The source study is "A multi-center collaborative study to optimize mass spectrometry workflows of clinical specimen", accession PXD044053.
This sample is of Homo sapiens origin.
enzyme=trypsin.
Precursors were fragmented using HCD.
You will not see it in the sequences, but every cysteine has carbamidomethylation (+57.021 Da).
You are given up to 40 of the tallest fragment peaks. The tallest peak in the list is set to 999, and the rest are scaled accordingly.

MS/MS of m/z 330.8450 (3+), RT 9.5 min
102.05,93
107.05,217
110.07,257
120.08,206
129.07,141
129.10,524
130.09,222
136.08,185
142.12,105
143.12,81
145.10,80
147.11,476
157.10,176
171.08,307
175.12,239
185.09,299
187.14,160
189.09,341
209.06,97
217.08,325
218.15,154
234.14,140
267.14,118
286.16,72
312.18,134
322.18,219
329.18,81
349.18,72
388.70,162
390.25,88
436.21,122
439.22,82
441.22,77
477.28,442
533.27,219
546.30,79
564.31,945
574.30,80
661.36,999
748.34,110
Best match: ITDPSSSRK
Certainty: 99%
Mods: none
Calculated monoisotopic mass: 989.5142 Da
Error: -1.0 ppm
Explained intensity: 62%
Cleavages seen: 7 of 8
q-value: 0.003
From protein: Lymphocyte antigen 6H (LY6H, O94772)
Residues: 57-65
Taxon: Homo sapiens
Order not shown by the fragments: S7-R8
Fragment matches: 129.10 [y1-H2O] | 130.09 [y1-NH3] | 147.11 [y1] | 157.10 [int(PS-CO)] | 185.09 [int(PS)] | 187.14 [a2] | 189.09 [int(TD-CO)] | 217.08 [int(TD)] | 322.18 [y6-H2O^2] | 388.70 [y7^2] | 390.25 [y3] | 439.22 [y8^2] | 477.28 [y4] | 546.30 [y5-H2O] | 564.31 [y5] | 661.36 [y6]